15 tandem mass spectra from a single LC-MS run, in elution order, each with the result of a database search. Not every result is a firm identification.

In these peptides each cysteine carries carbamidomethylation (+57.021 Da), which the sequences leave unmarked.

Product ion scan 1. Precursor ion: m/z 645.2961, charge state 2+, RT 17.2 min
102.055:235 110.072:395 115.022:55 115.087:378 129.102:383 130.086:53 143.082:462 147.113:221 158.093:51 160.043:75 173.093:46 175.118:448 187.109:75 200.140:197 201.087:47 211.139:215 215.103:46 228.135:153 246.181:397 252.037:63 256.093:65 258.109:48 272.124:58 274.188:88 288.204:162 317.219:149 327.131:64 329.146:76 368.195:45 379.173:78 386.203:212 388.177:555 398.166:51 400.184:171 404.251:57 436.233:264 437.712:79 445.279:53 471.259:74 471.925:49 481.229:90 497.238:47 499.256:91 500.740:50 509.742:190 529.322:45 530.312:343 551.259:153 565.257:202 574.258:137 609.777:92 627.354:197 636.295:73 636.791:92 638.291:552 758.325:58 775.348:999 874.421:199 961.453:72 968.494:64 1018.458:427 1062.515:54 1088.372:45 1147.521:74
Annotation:
ion	m/z
y1	175.118
y3	436.233
y4	551.259
y5	638.291
y6	775.348
y6^2	388.177
y7	874.421
y7^2	437.712
y8	961.453
y8^2	481.229
y9	1018.458
y9^2	509.742
y10	1147.521
y10^2	574.258
y11^2	609.777
b2	143.082
b3	272.124
b4	329.146
y1-NH3	158.093
y6-NH3	758.325
y6-H2O^2	379.173
y9-H2O^2	500.740
y10-H2O^2	565.257
b5-H2O	398.166
b6-H2O	497.238
a2	115.087
p-H2O^2	636.295
p-NH3^2	636.791
int. AE-CO	173.093
int. SV	187.109
int. AE	201.087
int. AEG	258.109
immonium E	102.055
immonium H	110.072
Best candidate: AAEGSVHSDNFR
Assignment confidence: 0.99
Precursor error: -1.5 ppm

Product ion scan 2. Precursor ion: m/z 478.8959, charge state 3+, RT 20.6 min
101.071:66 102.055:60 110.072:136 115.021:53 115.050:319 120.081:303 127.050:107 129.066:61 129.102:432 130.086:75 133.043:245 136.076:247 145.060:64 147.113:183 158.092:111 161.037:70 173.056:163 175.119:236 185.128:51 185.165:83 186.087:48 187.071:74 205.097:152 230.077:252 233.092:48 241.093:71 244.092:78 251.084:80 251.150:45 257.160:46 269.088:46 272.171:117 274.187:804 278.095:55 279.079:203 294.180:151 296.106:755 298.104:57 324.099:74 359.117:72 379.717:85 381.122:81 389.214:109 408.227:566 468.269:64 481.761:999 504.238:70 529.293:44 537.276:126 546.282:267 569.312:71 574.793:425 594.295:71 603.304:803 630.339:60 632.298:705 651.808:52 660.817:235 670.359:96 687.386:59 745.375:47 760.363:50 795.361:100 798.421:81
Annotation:
ion	m/z
y1	175.119
y2	272.171
y6	687.386
y7^2	379.717
y8^2	408.227
y9^2	481.761
y10^2	546.282
y11^2	574.793
y12^2	603.304
y13^2	660.817
b2	115.050
b3	230.077
y1-NH3	158.092
y4-NH3	468.269
y5-NH3	569.312
y6-NH3	670.359
y8-NH3	798.421
y10-H2O^2	537.276
y12-H2O^2	594.295
y13-H2O^2	651.808
b4-H2O	269.088
int. GA-CO	101.071
int. GA	129.066
int. GD-CO	145.060
int. GD	173.056
int. GE	187.071
int. FG	205.097
int. GGE	244.092
int. DGGE	359.117
immonium E	102.055
immonium F	120.081
Best candidate: GGDGGEFGATTGRPR
Assignment confidence: 0.99
Precursor error: +0.8 ppm

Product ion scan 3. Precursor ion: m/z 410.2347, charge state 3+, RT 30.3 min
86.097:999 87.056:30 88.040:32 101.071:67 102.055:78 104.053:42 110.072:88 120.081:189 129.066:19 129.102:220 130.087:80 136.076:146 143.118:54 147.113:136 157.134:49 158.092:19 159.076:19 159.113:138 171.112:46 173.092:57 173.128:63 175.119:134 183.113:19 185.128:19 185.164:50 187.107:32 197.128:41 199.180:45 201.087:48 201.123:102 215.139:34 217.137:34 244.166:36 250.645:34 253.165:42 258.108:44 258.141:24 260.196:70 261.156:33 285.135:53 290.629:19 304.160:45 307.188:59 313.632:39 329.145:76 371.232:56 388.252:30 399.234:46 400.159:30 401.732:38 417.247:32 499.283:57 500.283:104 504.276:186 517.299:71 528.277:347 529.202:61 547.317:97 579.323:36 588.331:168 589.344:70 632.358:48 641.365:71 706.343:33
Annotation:
ion	m/z
y1	147.113
y2	260.196
y3	388.252
y4	517.299
y5	588.331
b3	399.234
b4	528.277
b5	641.365
y1-H2O	129.102
y1-NH3	130.087
y3-NH3	371.232
y4-H2O	499.283
b2-NH3	253.165
a4	500.283
int. IA-CO	157.134
int. AE-CO	173.092
int. IA	185.128
int. AE	201.087
int. EQ	258.108
int. AEQ	329.145
immonium L/I	86.097
immonium Q	101.071
immonium E	102.055
Best candidate: LREEIAEQIK
Assignment confidence: 0.99
Precursor error: -0.0 ppm

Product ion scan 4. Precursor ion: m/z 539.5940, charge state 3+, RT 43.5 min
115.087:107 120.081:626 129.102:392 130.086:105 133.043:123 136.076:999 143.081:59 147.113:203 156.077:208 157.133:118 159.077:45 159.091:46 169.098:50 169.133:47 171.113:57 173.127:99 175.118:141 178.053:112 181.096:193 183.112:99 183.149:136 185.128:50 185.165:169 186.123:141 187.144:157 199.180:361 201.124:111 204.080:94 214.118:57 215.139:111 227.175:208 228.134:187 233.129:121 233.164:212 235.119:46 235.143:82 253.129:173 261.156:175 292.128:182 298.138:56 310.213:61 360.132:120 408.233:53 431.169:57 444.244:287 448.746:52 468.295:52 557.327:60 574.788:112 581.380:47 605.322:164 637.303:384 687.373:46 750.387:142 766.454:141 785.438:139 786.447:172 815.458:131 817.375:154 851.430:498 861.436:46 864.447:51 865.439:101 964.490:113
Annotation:
ion	m/z
y1	147.113
y4	468.295
y5	581.380
y7	766.454
b3	360.132
b4	431.169
y1-H2O	129.102
y1-NH3	130.086
a1	133.043
a2	204.080
immonium Y	136.076
Best candidate: CAQACPYNAIAHLK
Assignment confidence: 0.90
Precursor error: +0.2 ppm

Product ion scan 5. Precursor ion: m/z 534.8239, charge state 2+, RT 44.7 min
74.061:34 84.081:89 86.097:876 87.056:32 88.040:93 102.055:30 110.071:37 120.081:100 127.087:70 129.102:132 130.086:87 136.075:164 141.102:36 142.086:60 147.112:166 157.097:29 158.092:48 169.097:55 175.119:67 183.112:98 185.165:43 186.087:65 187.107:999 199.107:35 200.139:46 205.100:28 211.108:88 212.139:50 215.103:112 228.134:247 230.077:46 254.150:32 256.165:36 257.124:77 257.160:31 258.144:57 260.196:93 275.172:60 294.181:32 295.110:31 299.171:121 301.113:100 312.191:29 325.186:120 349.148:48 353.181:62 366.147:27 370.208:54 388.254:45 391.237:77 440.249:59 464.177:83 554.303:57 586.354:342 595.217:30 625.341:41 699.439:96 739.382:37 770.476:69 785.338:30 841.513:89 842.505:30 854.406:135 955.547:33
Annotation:
ion	m/z
y1	147.112
y2	275.172
y3	388.254
y5	586.354
y6	699.439
y7	770.476
y8	841.513
y9	955.547
b2	228.134
b3	299.171
b4	370.208
y1-H2O	129.102
y1-NH3	130.086
y2-H2O	257.160
y2-NH3	258.144
b2-NH3	211.108
b4-NH3	353.181
a2	200.139
int. NA-CO	158.092
int. NA	186.087
int. PT	199.107
int. AAL	256.165
int. NAA	257.124
int. LPT-H2O	294.181
int. LPT	312.191
int. PTIQ	440.249
immonium T	74.061
immonium K-NH3	84.081
immonium L/I	86.097
immonium N	87.056
Best candidate: INAALPTIQK
Assignment confidence: 0.99
Precursor error: -0.6 ppm
Further peaks fit a co-eluting peptide: DVDNAYMIK (2+, m/z 534.75): b2 215.103, y2 260.196, y3 391.237, y4 554.303, y5 625.341, y6 739.382, y7 854.406

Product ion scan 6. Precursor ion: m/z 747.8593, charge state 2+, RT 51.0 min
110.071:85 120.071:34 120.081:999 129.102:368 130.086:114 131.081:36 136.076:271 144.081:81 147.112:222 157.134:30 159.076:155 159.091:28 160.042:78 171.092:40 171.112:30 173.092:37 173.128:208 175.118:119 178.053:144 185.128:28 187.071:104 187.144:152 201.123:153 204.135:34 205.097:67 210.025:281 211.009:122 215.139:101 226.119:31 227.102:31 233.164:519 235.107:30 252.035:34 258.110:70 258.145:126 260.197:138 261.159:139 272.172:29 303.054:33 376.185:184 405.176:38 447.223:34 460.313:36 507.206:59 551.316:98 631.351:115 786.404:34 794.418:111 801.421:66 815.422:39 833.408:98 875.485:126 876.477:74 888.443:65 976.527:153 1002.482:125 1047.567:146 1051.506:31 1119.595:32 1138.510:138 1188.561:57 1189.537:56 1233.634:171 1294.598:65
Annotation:
ion	m/z
y1	175.118
y7	631.351
y8	794.418
y11	1138.510
y13	1294.598
b2	201.123
b3	258.145
a2	173.128
immonium Y	136.076
Best candidate: SIGVDNDYGSLAAGR
Assignment confidence: 0.45
Competing matches: SIGVDNDYGSIAAGR, 0.45

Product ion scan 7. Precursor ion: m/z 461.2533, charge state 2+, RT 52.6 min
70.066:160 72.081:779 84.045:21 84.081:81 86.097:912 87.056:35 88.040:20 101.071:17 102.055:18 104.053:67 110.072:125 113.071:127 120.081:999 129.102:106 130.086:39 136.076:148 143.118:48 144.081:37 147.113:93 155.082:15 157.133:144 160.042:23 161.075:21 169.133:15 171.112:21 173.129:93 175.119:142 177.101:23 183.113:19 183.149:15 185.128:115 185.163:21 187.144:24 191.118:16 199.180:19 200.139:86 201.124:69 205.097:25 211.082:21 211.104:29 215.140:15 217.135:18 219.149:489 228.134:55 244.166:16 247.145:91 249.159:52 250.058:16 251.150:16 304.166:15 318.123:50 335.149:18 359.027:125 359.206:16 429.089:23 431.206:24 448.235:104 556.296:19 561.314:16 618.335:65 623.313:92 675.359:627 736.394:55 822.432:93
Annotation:
ion	m/z
y1	175.119
y2	335.149
y3	448.235
y4	561.314
y5	618.335
y6	675.359
y7	822.432
b2	247.145
b3	304.166
y2-NH3	318.123
y3-NH3	431.206
a2	219.149
int. GI-CO	143.118
int. GI	171.112
int. FG-CO	177.101
int. FG	205.097
int. GGI	228.134
immonium V	72.081
immonium L/I	86.097
immonium F	120.081
Best candidate: VFGGILCR
Assignment confidence: 0.99
Precursor error: +2.0 ppm

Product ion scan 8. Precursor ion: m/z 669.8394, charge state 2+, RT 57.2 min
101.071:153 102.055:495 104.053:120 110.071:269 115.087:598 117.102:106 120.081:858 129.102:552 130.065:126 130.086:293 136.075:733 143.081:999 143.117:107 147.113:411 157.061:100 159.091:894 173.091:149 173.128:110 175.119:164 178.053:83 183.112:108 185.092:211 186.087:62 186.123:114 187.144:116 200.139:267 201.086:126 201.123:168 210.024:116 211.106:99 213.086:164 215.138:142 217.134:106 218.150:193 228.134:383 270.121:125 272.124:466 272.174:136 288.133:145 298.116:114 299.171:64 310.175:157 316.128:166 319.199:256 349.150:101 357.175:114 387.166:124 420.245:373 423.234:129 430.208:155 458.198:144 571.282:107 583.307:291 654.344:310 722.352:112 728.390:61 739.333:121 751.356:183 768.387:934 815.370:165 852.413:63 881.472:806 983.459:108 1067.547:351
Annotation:
ion	m/z
y1	147.113
y2	218.150
y3	319.199
y4	420.245
y5	583.307
y6	654.344
y7	768.387
y8	881.472
y9	1067.547
b2	143.081
b3	272.124
b4	458.198
b5	571.282
y1-H2O	129.102
y1-NH3	130.086
y2-H2O	200.139
y2-NH3	201.123
y7-NH3	751.356
b7-NH3	739.333
a2	115.087
a4	430.208
int. TA	173.091
int. NA	186.087
int. AE	201.086
int. LN	228.134
int. EW-CO	288.133
int. EW-H2O	298.116
int. LNA	299.171
int. EW	316.128
int. NAY	349.150
int. AEW	387.166
immonium E	102.055
immonium Y	136.075
immonium W	159.091
Best candidate: AAEWLNAYTTAK
Assignment confidence: 0.99
Precursor error: +2.0 ppm

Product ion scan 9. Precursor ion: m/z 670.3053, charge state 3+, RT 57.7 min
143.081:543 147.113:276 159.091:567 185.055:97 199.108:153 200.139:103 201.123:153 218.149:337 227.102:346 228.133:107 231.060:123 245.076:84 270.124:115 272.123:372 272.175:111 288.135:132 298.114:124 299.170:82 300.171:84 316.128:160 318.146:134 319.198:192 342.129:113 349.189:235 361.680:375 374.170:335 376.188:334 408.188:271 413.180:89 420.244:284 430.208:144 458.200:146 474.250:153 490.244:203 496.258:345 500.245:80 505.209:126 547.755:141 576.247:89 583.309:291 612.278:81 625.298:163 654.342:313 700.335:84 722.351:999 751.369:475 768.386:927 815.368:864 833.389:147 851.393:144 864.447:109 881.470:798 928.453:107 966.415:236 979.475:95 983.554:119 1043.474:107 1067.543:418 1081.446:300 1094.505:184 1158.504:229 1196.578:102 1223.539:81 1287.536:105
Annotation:
ion	m/z
y1	147.113
y2	218.149
y3	349.189
y4	496.258
y5	625.298
y6	722.351
y6^2	361.680
y7	851.393
y8	966.415
y9	1081.446
b3	318.146
b4	474.250
b6	700.335
b7	815.368
b7^2	408.188
b8	928.453
b9	1043.474
b10	1158.504
b11	1287.536
y2-H2O	200.139
y2-NH3	201.123
y7-H2O	833.389
b7-CH4SO	751.369
b9-CH4SO	979.475
b10-CH4SO	1094.505
int. PED	342.129
int. PEF	374.170
int. PEFM	505.209
int. PEFMA	576.247
Best candidate: M(ox)GIRPEDIDDEPEFMAK
Assignment confidence: 0.99
Precursor error: +1.1 ppm
Further peaks fit a co-eluting peptide: AAEWLNAYTTAK (2+, m/z 669.84): b2 143.081, b3 272.123, y3 319.198, y4 420.244, b4 458.200, y5 583.309, y6 654.342, y7 768.386, y8 881.470, y9 1067.543

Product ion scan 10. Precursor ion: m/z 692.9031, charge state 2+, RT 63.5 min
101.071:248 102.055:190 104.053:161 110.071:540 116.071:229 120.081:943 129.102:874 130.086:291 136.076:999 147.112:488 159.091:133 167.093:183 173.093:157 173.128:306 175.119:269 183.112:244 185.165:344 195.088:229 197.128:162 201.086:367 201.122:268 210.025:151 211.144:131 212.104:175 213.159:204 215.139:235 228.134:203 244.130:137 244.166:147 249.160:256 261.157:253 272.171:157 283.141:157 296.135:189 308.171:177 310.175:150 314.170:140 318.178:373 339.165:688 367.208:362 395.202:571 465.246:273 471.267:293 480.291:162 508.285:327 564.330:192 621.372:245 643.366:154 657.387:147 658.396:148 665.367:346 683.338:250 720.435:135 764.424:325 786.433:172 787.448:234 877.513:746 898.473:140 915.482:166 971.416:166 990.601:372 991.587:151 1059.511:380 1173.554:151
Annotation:
ion	m/z
y1	147.112
y2	261.157
y3	318.178
y4	465.246
y6	665.367
y7	764.424
y8	877.513
y9	990.601
y10^2	564.330
y12^2	643.366
b2	201.122
b4	395.202
b5	508.285
b6	621.372
b7	720.435
y1-H2O	129.102
y1-NH3	130.086
y2-NH3	244.130
b2-H2O	183.112
a2	173.128
a4	367.208
a5	480.291
int. GH-CO	167.093
int. LV-CO	185.165
int. GH	195.088
int. LV	213.159
int. TGH	296.135
int. GHI	308.171
immonium H	110.071
immonium F	120.081
Best candidate: VTGHILVSLFGNK
Assignment confidence: 0.99
Precursor error: +3.0 ppm

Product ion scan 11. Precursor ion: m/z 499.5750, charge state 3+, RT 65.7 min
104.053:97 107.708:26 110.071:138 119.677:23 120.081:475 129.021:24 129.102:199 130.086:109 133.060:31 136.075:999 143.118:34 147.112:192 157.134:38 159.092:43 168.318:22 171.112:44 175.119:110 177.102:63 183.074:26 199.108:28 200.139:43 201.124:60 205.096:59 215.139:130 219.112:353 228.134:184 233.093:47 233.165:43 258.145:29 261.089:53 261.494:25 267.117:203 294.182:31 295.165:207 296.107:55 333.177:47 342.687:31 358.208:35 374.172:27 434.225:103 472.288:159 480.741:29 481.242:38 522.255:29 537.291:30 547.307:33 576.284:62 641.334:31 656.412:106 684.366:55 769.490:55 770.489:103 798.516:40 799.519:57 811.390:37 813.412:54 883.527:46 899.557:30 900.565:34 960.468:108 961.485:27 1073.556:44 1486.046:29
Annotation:
ion	m/z
y1	147.112
y3	333.177
y4	434.225
y5	547.307
y6	684.366
y6^2	342.687
y7	813.412
y8	960.468
y8^2	480.741
y9	1073.556
y9^2	537.291
y1-H2O	129.102
y1-NH3	130.086
y2-H2O	258.145
a2	267.117
int. IT	215.139
int. ME-CO	233.093
int. ME	261.089
int. MEL	374.172
int. EHIT	481.242
immonium M	104.053
immonium H	110.071
immonium F	120.081
immonium Y	136.075
Best candidate: YMELFEHITGEK
Assignment confidence: 0.99
Precursor error: +1.0 ppm

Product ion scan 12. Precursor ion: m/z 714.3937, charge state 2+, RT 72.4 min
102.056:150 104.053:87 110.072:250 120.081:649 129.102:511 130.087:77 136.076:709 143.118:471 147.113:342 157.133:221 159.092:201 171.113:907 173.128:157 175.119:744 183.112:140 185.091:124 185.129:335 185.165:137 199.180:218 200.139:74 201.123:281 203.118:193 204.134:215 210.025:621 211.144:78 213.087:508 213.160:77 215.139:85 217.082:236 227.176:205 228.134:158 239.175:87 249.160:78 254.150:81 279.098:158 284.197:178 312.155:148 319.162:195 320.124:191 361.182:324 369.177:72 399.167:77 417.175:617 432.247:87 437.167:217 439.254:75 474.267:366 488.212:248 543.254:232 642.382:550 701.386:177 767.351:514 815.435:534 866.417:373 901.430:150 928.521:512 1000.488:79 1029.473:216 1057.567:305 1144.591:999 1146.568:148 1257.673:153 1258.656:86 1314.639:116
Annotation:
ion	m/z
y1	175.119
y3	361.182
y4	474.267
y6	701.386
y7	815.435
y8	928.521
y9	1057.567
y10	1144.591
y11	1257.673
b2	171.113
b3	284.197
a2	143.118
immonium E	102.056
Best candidate: VAISELNNIIADR
Assignment confidence: 0.99
Precursor error: -3.6 ppm

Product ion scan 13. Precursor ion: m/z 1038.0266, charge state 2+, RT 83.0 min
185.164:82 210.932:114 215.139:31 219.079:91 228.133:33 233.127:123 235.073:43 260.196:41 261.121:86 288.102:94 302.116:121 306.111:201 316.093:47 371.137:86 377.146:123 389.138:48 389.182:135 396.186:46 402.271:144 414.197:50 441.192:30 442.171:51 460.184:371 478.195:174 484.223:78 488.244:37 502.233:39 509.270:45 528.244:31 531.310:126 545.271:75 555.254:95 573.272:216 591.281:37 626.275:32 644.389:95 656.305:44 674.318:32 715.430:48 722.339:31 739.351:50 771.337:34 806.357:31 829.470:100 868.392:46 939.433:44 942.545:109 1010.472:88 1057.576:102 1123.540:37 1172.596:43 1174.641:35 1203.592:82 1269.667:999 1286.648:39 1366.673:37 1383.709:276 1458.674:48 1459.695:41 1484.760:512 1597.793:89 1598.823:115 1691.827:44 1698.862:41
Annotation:
ion	m/z
y2	260.196
y4	402.271
y5	531.310
y6	644.389
y7	715.430
y8	829.470
y9	942.545
y10	1057.576
y11	1172.596
y12	1269.667
y13	1383.709
y14	1484.760
y16	1698.862
b3	306.111
b4	377.146
b5	478.195
b6	591.281
b8	806.357
y13-NH3	1366.673
b3-H2O	288.102
b5-CH4SO	414.197
b5-H2O	460.184
b6-H2O	573.272
b7-H2O	674.318
int. TI	215.139
int. M(ox)A	219.079
int. LN	228.133
int. SM(ox)	235.073
int. PDDL	441.192
int. PDDLNA	626.275
Best candidate: ASM(ox)ATITNPDDLNALEAALK
Assignment confidence: 0.90
Precursor error: +6.5 ppm

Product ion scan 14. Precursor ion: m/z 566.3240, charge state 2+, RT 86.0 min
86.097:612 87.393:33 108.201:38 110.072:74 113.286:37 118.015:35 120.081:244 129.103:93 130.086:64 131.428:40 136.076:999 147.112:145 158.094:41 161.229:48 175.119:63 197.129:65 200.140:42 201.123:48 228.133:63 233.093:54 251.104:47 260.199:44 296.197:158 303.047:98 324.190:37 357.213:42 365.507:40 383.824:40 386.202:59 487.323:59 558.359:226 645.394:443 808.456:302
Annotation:
ion	m/z
y1	147.112
y2	260.199
y4	487.323
y5	558.359
y6	645.394
y7	808.456
b3	324.190
y1-H2O	129.103
y1-NH3	130.086
y3-NH3	357.213
a2	197.129
a3	296.197
int. LN-CO	200.140
int. LN	228.133
int. YS-H2O	233.093
int. YS	251.104
int. SALN	386.202
immonium L/I	86.097
immonium Y	136.076
Best candidate: (pyro)-QLVYSALNIK
Assignment confidence: 0.99
Precursor error: -0.1 ppm

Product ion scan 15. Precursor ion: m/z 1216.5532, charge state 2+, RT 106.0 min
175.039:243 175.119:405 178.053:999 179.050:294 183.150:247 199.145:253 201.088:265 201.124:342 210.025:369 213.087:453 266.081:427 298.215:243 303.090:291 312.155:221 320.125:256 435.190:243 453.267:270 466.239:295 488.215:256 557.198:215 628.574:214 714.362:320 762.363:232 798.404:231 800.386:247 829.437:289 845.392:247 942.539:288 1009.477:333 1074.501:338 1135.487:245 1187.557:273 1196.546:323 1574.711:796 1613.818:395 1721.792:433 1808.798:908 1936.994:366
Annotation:
ion	m/z
y1	175.119
y4	466.239
y6	714.362
y7	845.392
y9	1074.501
y14	1574.711
y15	1721.792
y16	1808.798
b2	201.088
Best candidate: EAEFFSFGTNDLTQMTFGFSR
Assignment confidence: 0.90
Precursor error: +5.3 ppm

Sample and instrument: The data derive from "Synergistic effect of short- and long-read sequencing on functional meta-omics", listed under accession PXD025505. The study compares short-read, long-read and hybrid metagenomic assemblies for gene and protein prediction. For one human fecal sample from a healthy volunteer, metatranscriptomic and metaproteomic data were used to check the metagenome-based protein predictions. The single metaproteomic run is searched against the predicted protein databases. Sample details: organism: human gut metagenome; material: feces; clinical group: healthy; extract: protein fraction from sequential DNA/RNA/protein extraction, in-gel tryptic digest. The proteins had been digested by trypsin. The instrument used was Q Exactive HF.